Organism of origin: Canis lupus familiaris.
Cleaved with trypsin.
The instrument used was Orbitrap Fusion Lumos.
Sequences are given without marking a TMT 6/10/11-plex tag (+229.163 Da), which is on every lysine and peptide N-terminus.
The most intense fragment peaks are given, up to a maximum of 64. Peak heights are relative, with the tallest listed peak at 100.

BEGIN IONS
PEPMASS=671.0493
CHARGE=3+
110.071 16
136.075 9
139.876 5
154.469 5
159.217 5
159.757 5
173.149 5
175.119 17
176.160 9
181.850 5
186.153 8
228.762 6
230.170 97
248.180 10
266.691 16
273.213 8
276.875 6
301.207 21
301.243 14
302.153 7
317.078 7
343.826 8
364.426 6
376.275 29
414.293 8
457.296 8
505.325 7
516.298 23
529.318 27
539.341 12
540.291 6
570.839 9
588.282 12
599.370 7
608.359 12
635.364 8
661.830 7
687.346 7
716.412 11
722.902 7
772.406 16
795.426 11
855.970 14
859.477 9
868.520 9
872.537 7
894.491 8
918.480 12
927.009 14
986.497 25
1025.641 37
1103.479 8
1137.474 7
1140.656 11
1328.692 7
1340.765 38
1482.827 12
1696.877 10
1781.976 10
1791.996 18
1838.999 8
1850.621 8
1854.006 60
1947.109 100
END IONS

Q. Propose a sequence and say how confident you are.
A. ALDNEVDEKYK 0.99

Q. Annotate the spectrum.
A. 136.075 immonium Y, 230.170 tag ion, 273.213 a(1)+, 301.207 b(1)+, 376.275 y(1)+, 414.293 b(2)+, 529.318 b(3)+, 539.341 y(2)+, 570.839 y(5)++, 772.406 b(5)+, 855.970 y(10)++, 986.497 b(7)+, 1025.641 y(4)+, 1140.656 y(5)+, 1482.827 y(8)+